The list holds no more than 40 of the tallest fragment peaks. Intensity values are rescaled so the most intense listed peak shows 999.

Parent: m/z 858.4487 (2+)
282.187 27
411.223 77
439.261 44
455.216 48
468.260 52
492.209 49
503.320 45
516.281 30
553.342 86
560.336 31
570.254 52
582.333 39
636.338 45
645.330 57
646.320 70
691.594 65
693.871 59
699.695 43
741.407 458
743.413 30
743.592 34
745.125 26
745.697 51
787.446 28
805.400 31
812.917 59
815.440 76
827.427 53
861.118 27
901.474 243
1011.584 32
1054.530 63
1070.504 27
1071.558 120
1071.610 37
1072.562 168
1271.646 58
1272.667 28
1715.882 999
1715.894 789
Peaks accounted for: 560.336 y5, 901.474 y8, 1071.558 y10, 1271.646 y12, 636.338 y12++, 741.407 y14++, 516.281 b5, 645.330 b6, 815.440 b8, 1054.530 y10-NH3, 787.446 a8, 1715.894 precursor, 455.216 int LPED
Peptide call: AYPLAEGLPEDIDKGK (prob. 90%)
Calculated mass: 1714.8778 Da; Mass error: +3.0 ppm; Neutral mass: 1714.883 Da

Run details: The proteins were cleaved with trypsin.